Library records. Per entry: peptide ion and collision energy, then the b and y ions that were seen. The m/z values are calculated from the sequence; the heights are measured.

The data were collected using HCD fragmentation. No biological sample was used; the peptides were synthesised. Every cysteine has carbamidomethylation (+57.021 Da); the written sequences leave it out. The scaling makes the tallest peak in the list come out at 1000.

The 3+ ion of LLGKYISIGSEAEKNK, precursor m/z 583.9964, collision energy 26
762.407, 1000 y(14)^2;
862.427, 327 y(8);
669.849, 214 y(12)^2;
227.175, 208 b(2);
818.949, 207 y(15)^2;
431.717, 206 y(8)^2;
775.471, 199 b(7);
589.330, 175 y(5);
805.405, 112 y(7);
403.206, 99 y(7)^2;
718.373, 98 y(6);
147.113, 98 y(1);
531.775, 87 y(10)^2;
488.259, 67 y(9)^2;
518.293, 64 y(4);
261.156, 63 y(2);
389.251, 63 y(3);
688.439, 57 b(6);
588.317, 52 y(11)^2;
888.555, 48 b(8);
1062.543, 46 y(10);
733.896, 44 y(13)^2;
975.511, 42 y(9);
802.438, 41 b(15)^2;
388.239, 36 b(7)^2;
575.355, 32 b(5);
295.169, 29 y(5)^2;
945.577, 29 b(9);
581.329, 22 b(11)^2;
284.197, 22 b(3);
359.690, 18 y(6)^2;
1032.609, 14 b(10);
1175.627, 14 y(11);
516.808, 13 b(10)^2;
412.292, 13 b(4);
473.292, 12 b(9)^2

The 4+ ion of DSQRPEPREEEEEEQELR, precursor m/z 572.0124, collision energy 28
741.826, 1000 b(12)^2;
806.348, 804 b(13)^2;
677.305, 589 b(11)^2;
545.304, 507 y(4);
417.246, 361 y(3);
870.869, 315 b(14)^2;
674.347, 289 y(5);
288.203, 243 y(2);
175.119, 190 y(1);
713.321, 117 b(6);
612.784, 104 b(10)^2;
803.389, 66 y(6);
694.994, 60 y(16)^3;
652.308, 56 y(15)^3;
203.066, 46 b(2);
273.156, 42 y(4)^2;
487.226, 36 b(4);
548.263, 30 b(9)^2

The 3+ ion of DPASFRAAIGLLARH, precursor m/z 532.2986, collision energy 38
691.904, 1000 y(13)^2;
656.386, 815 y(12)^2;
666.405, 558 y(6);
496.299, 516 y(4);
213.087, 417 b(2);
383.215, 417 y(3);
156.077, 295 y(1);
612.870, 192 y(11)^2;
284.124, 191 b(3);
248.653, 141 y(4)^2;
816.400, 131 b(8);
609.383, 115 y(5);
986.505, 89 b(10);
373.185, 89 b(7)^2;
408.704, 82 b(8)^2;
779.489, 77 y(7);
333.706, 70 y(6)^2;
312.178, 61 y(2);
740.431, 49 y(14)^2;
305.195, 47 y(5)^2;
539.336, 44 y(10)^2;
921.563, 44 y(9);
337.666, 43 b(6)^2;
371.156, 37 b(4);
745.363, 37 b(7);
850.526, 28 y(8);
493.756, 21 b(10)^2;
1099.589, 21 b(11);
390.248, 20 y(7)^2;
929.484, 19 b(9);
192.111, 14 y(3)^2;
465.246, 13 b(9)^2;
550.298, 10 b(11)^2;
720.410, 5 b(14)^2

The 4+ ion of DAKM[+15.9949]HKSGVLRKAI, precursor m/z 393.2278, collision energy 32
422.274, 1000 y(8)^2;
461.947, 637 y(12)^3;
132.102, 335 y(1);
843.541, 319 y(8);
600.419, 317 y(5);
554.851, 279 y(10)^2;
364.181, 253 b(6)^2;
485.626, 244 y(13)^3;
487.335, 242 y(4);
370.237, 233 y(10)^3;
419.248, 231 y(11)^3;
756.509, 222 y(7);
187.071, 194 b(2);
480.270, 190 b(13)^3;
628.369, 187 y(11)^2;
378.758, 171 y(7)^2;
203.139, 118 y(2);
324.550, 96 y(9)^3;
350.247, 89 y(6)^2;
407.697, 80 b(7)^2;
331.234, 62 y(3);
315.166, 55 b(3);
300.134, 53 b(5)^2;
599.261, 48 b(5);
699.488, 44 y(6);
300.713, 35 y(5)^2

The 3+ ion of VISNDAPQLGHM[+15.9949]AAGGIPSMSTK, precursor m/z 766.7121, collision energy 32
650.318, 1000 y(6);
849.919, 662 y(17)^2;
213.160, 448 b(2);
1043.488, 359 y(21)^2;
877.445, 225 y(9);
885.437, 200 y(18)^2;
1019.519, 176 y(11);
335.193, 165 y(3);
652.310, 130 y(13)^2;
147.113, 103 y(1);
248.160, 101 y(2);
948.482, 98 y(10);
942.951, 90 y(19)^2;
1166.554, 78 y(12);
737.363, 74 y(15)^2;
1360.635, 72 y(14);
553.265, 64 y(5);
466.233, 62 y(4);
300.192, 56 b(3);
999.972, 55 y(20)^2;
763.402, 52 y(7);
680.821, 50 y(14)^2;
820.423, 45 y(8);
529.262, 35 b(5);
711.346, 31 b(14)^2

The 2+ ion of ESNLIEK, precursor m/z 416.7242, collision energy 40
147.113, 1000 y(1);
276.155, 448 y(2);
389.239, 254 y(3);
502.324, 73 y(4);
217.082, 54 b(2);
616.366, 24 y(5);
331.125, 22 b(3)

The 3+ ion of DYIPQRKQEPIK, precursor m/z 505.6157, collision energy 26
562.333, 1000 y(9)^2;
618.875, 265 y(10)^2;
279.098, 213 b(2);
392.182, 35 b(3);
147.113, 25 y(1);
357.250, 15 y(3);
513.806, 11 y(8)^2;
684.867, 11 b(11)^2;
700.406, 6 y(11)^2;
579.799, 6 b(9)^2;
449.777, 5 y(7)^2;
614.351, 3 y(5);
260.197, 2 y(2);
486.292, 2 y(4);
628.325, 2 b(10)^2;
742.446, 2 y(6)

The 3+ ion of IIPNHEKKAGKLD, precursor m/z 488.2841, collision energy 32
618.838, 1000 y(11)^2;
513.291, 172 y(9)^2;
227.175, 125 b(2);
570.312, 105 y(10)^2;
759.472, 49 y(7);
888.515, 46 y(8);
134.045, 30 y(1);
503.282, 30 y(5);
1025.574, 29 y(9);
631.377, 28 y(6);
247.129, 21 y(2)

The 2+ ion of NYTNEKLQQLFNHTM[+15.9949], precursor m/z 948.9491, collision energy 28
518.203, 1000 y(4);
665.271, 974 y(5);
810.396, 970 y(13)^2;
404.160, 952 y(3);
1147.556, 948 y(9);
866.426, 926 b(14)^2;
815.902, 800 b(13)^2;
622.247, 782 b(5);
863.426, 744 b(7);
278.114, 701 b(2);
778.355, 670 y(6);
1034.472, 634 y(8);
267.101, 585 y(2);
379.161, 492 b(3);
991.484, 469 b(8);
1275.651, 430 y(10);
906.414, 395 y(7);
1232.627, 391 b(10);
1493.738, 390 b(12);
759.872, 387 y(12)^2;
891.928, 369 y(14)^2;
1119.543, 368 b(9);
750.342, 336 b(6);
1379.695, 295 b(11);
166.053, 264 y(1);
1404.694, 261 y(11);
1518.737, 195 y(12);
638.329, 180 y(10)^2;
1630.797, 151 b(13)